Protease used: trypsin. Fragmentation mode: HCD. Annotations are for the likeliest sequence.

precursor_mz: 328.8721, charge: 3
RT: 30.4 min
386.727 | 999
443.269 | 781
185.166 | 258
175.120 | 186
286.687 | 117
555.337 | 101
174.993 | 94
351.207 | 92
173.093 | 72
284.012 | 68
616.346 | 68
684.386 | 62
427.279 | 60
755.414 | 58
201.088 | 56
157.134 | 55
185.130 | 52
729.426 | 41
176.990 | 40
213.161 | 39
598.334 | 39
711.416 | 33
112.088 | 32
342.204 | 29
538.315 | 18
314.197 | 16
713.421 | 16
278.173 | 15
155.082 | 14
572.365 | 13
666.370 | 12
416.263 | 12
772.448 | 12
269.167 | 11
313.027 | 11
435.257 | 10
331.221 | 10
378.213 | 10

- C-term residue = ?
  R = arginine.

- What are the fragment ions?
  175.12	y1
331.22	y2
572.37	y4
286.69	y4^2
351.21	y5^2
772.45	y6
386.73	y6^2
443.27	y7^2
213.16	b2
314.20	y2-17
427.28	y3-17
555.34	y4-17
278.17	y4-17^2
684.39	y5-17
342.20	y5-18^2
755.41	y6-17
378.21	y6-17^2
185.17	a2
157.13	internal LA-28
173.09	internal AE-28
185.13	internal LA
201.09	internal AE
112.09	imm R-17

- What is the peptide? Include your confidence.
  VLAEQLRR
ID confidence: very strong, 99%
Other contenders: -

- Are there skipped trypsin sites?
  Missed after R7; count 1.

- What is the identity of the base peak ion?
  What appears at m/z 386.727 is y6^2, namely the last 6 residues (AEQLRR), charge 2+.

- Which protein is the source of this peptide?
  RecQ-mediated genome instability protein 2 (RMI2, Q96E14), residues 25 to 32.

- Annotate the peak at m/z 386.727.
  At m/z 386.727: y6^2, corresponding to the last 6 residues (AEQLRR), charge 2+.